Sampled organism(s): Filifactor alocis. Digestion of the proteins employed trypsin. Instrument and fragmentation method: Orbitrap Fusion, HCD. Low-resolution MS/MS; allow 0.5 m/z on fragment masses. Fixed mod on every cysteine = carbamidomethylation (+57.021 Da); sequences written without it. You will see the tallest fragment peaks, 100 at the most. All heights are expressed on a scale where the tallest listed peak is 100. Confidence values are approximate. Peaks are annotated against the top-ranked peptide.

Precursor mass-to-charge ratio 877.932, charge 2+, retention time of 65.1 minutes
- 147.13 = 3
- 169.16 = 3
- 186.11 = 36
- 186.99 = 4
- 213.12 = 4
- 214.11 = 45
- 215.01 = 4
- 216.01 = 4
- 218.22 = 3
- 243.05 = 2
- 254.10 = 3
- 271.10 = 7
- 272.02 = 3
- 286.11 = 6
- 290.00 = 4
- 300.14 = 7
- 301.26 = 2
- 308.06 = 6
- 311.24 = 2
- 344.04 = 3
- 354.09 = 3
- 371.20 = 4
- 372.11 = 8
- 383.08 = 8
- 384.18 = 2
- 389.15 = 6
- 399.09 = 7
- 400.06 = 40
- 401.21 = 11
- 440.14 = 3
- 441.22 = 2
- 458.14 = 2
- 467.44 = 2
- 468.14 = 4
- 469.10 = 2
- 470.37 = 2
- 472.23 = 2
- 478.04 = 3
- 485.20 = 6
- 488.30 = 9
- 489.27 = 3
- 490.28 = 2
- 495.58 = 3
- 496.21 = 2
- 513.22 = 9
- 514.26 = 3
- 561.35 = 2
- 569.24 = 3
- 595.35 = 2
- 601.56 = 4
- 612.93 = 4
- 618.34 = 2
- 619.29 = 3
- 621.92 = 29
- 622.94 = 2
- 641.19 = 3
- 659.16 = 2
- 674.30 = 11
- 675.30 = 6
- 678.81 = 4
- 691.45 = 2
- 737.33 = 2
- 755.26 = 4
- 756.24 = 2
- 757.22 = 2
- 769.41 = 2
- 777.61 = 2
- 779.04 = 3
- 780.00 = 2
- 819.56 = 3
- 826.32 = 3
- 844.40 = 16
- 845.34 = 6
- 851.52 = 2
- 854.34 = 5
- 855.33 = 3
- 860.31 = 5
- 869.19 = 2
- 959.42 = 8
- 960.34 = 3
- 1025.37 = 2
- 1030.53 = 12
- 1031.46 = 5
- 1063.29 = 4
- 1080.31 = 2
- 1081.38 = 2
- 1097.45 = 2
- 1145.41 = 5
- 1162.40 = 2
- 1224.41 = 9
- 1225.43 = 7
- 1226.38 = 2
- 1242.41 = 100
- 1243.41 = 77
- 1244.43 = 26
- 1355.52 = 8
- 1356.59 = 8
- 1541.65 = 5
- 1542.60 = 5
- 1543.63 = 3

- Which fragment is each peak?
  m/z 147.13: y1
m/z 218.22: y2
m/z 389.15: y4
m/z 488.30: y5
m/z 674.30: y7
m/z 844.40: y9
m/z 959.42: y10
m/z 1030.53: y11
m/z 1145.41: y12
m/z 1242.41: y13
m/z 621.92: y13^2
m/z 1355.52: y14
m/z 1541.65: y16
m/z 214.11: b2
m/z 271.10: b3
m/z 400.06: b4
m/z 513.22: b5
m/z 1081.38: b11
m/z 371.20: y4-H2O
m/z 769.41: y8-H2O
m/z 826.32: y9-H2O
m/z 254.10: b3-NH3
m/z 383.08: b4-NH3
m/z 496.21: b5-NH3
m/z 186.11: a2
m/z 243.05: a3
m/z 485.20: a5
m/z 372.11: a4 or y4-NH3
m/z 384.18: b4-NH3+i
m/z 401.21: b4+i
m/z 489.27: y5+i
m/z 514.26: b5+i
m/z 675.30: y7+i
m/z 845.34: y9+i
m/z 960.34: y10+i
m/z 1031.46: y11+i
m/z 1243.41: y13+i
m/z 1356.59: y14+i
m/z 1542.60: y16+i

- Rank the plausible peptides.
    NVGEIPDADGIGEVGNAK, 99%